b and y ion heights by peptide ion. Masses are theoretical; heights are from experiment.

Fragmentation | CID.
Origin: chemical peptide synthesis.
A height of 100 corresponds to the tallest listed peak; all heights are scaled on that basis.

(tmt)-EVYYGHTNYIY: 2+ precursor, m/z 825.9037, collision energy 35
359.2128	1	b(1)
458.2812	2	b(2)
489.7478	3	b(6) 2+
540.2716	6	b(7) 2+
597.2931	23	b(8) 2+
621.3445	3	b(3)
678.8247	100	b(9) 2+
735.3668	53	b(10) 2+
784.4079	4	b(4)
841.4293	5	b(5)
867.3995	1	y(7)
978.4882	7	b(6)
1030.4629	1	y(8)
1079.5359	4	b(7)
1193.5789	2	b(8)

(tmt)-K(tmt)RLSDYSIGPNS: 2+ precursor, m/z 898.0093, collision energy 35
587.4281	15	b(1)
654.8875	6	b(7) 2+
711.4294	6	b(8) 2+
737.3464	4	y(7)
739.9402	7	b(9) 2+
788.4666	4	b(10) 2+
845.4880	100	b(11) 2+
1058.6722	15	b(5)
1421.8517	2	b(8)

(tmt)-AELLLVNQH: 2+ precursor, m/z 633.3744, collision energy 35
249.1270	9	y(4) 2+
284.1353	3	y(2)
301.2073	4	b(1)
398.1783	22	y(3)
430.2499	12	b(2)
483.2744	2	y(8) 2+
497.2467	17	y(4)
543.3340	20	b(3)
610.3307	34	y(5)
656.4180	63	b(4)
723.4148	4	y(6)
769.5021	100	b(5)
836.4988	9	y(7)
868.5705	96	b(6)
965.5414	2	y(8)
982.6135	41	b(7)
1110.6720	77	b(8)

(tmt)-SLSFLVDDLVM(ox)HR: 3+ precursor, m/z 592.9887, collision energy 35
175.1190	9	y(1)
230.1103	19	y(3) 2+
279.6445	1	y(4) 2+
312.1779	15	y(2)
336.1865	12	y(5) 2+
393.7000	18	y(6) 2+
430.2863	6	b(2)
451.2134	16	y(7) 2+
459.2133	43	y(3)
500.7477	16	y(8) 2+
517.3184	16	b(3)
557.2897	24	y(9) 2+
558.2817	57	y(4)
664.3867	76	b(4)
671.3657	18	y(5)
674.3399	3	y(11) 2+
730.8820	6	y(12) 2+
777.4708	100	b(5)
786.3927	25	y(6)
801.9236	15	b(12) 2+
876.5392	13	b(6)
901.4196	61	y(7)
991.5662	12	b(7)
1000.4880	15	y(8)
1106.5931	24	b(8)
1219.6771	4	b(9)
1318.7456	1	b(10)

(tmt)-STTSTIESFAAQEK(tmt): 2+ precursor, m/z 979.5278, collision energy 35
317.2022	9	b(1)
376.2757	63	y(1)
418.2499	14	b(2)
505.3183	35	y(2)
519.2976	22	b(3)
606.3297	22	b(4)
633.3769	37	y(3)
676.8666	4	y(10) 2+
704.4140	76	y(4)
707.3773	53	b(5)
720.3826	1	y(11) 2+
770.9064	1	y(12) 2+
775.4511	66	y(5)
820.4614	53	b(6)
821.4303	10	y(13) 2+
922.5195	49	y(6)
949.5040	100	b(7)
1009.5516	95	y(7)
1036.5360	33	b(8)
1138.5941	86	y(8)
1183.6044	23	b(9)
1251.6782	53	y(9)
1254.6415	53	b(10)
1325.6786	35	b(11)
1352.7260	30	y(10)
1439.7579	33	y(11)
1453.7372	28	b(12)
1540.8057	25	y(12)
1582.7798	39	b(13)
1641.8533	19	y(13)

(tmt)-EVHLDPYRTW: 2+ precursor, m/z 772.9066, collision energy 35
359.2128	4	b(1)
458.2812	5	b(2)
595.3401	6	b(3)
620.3378	5	b(8) 2+
625.3093	1	y(4)
670.8616	15	b(9) 2+
708.4242	6	b(4)
722.3621	100	y(5)
823.4511	96	b(5)
837.3890	2	y(6)
950.4730	2	y(7)
1087.5320	3	y(8)
1186.6003	3	y(9)

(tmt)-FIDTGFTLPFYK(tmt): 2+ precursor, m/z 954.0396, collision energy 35
376.2757	11	y(1)
377.2386	24	b(1)
490.3227	17	b(2)
539.3391	12	y(2)
605.3496	100	b(3)
686.4075	4	y(3)
706.3973	9	b(4)
763.4188	7	b(5)
765.9239	2	y(11) 2+
783.4603	87	y(4)
896.5443	15	y(5)
910.4872	12	b(6)
997.5920	13	y(6)
1011.5349	13	b(7)
1124.6189	24	b(8)
1144.6604	5	y(7)
1201.6819	13	y(8)
1302.7295	69	y(9)
1368.7401	4	b(10)
1417.7565	14	y(10)
1530.8406	5	y(11)
1531.8035	8	b(11)

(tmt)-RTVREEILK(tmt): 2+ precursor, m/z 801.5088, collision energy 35
371.7479	4	b(4) 2+
376.2757	100	y(1)
386.2713	19	b(1)
436.2692	6	b(5) 2+
487.3190	6	b(2)
489.3598	30	y(2)
500.7905	4	b(6) 2+
508.8187	4	y(6) 2+
557.3325	17	b(7) 2+
558.3529	11	y(7) 2+
586.3874	9	b(3)
602.4438	80	y(3)
608.8768	9	y(8) 2+
613.8746	46	b(8) 2+
731.4865	67	y(4)
742.4885	96	b(4)
860.5291	37	y(5)
871.5311	20	b(5)
1000.5737	20	b(6)
1016.6302	11	y(6)
1113.6577	15	b(7)
1115.6986	20	y(7)
1216.7462	39	y(8)
1226.7418	37	b(8)

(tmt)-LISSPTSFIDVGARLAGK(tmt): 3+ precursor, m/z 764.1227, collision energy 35
343.2543	20	b(1)
376.2757	6	y(1)
387.2634	1	y(5) 2+
433.2972	11	y(2)
451.2927	3	y(7) 2+
456.3383	14	b(2)
500.8269	100	y(8) 2+
504.3343	13	y(3)
543.3704	10	b(3)
558.3403	3	y(9) 2+
614.8824	2	y(10) 2+
617.4184	16	y(4)
630.4024	14	b(4)
688.4166	4	y(11) 2+
727.4551	2	b(5)
731.9326	10	y(12) 2+
773.5195	2	y(5)
782.4564	3	y(13) 2+
828.5028	6	b(6)
830.9828	36	y(14) 2+
837.4749	8	b(14) 2+
844.5566	8	y(6)
874.4988	20	y(15) 2+
894.0168	2	b(15) 2+
901.5781	7	y(7)
915.5349	6	b(7)
918.0148	61	y(16) 2+
929.5354	4	b(16) 2+
958.0461	3	b(17) 2+
974.5569	58	y(17) 2+
1000.6465	10	y(8)
1062.6033	4	b(8)
1115.6735	3	y(9)
1175.6874	4	b(9)
1228.7574	2	y(10)
1290.7142	36	b(10)
1375.8259	1	y(11)
1389.7827	2	b(11)
1462.8579	1	y(12)
1660.9584	2	y(14)